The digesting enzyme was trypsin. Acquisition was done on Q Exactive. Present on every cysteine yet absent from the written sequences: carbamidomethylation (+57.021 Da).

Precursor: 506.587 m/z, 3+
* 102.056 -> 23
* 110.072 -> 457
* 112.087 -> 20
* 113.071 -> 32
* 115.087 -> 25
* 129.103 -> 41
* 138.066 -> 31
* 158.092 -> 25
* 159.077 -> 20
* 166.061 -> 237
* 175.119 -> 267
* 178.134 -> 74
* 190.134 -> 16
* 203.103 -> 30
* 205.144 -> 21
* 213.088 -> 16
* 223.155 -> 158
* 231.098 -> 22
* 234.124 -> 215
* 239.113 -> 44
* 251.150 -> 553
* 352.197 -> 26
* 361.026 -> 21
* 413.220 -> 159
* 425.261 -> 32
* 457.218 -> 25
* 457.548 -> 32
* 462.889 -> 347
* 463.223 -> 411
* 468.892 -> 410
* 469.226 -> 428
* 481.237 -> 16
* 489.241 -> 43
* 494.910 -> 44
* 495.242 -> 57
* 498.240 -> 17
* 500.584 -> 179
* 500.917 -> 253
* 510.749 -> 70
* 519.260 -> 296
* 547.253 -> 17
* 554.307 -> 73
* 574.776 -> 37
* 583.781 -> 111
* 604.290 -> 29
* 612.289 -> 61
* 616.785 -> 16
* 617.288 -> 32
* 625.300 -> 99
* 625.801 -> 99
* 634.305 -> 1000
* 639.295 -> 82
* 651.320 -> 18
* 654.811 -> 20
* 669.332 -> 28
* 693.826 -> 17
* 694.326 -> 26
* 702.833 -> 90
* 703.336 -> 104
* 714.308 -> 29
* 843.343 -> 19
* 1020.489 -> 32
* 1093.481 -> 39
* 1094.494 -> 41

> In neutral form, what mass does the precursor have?
The value is 1516.739 Da, the product of (m/z − 1.00728) and 3.

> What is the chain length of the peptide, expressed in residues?
Length: 12 residues.

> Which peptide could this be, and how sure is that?
LHTEPDRDELHR
Reliability: 99%

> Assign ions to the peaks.
102.056	imm E
110.072	imm H
112.087	imm R-NH3
158.092	y1-NH3+
175.119	y1+
203.103	int. TE-CO
213.088	int. PD
223.155	a2+
231.098	int. TE
239.113	int. HT
251.150	b2+
352.197	b3+
413.220	y6++
425.261	y3+
468.892	y11+++
469.226	y11+++ isotope
481.237	b4+
500.584	parent-H2O+++
500.917	parent-NH3+++
510.749	y8-NH3++
519.260	y8++
547.253	b9++
554.307	y4+
574.776	y9-H2O++
583.781	y9++
625.300	y10-H2O++
625.801	y10-H2O++ isotope
634.305	y10++
651.320	y5-H2O+
669.332	y5+
693.826	y11-H2O++
694.326	y11-NH3++
702.833	y11++
703.336	y11++ isotope
1020.489	y8-NH3+
1093.481	b9+
1094.494	b9+ isotope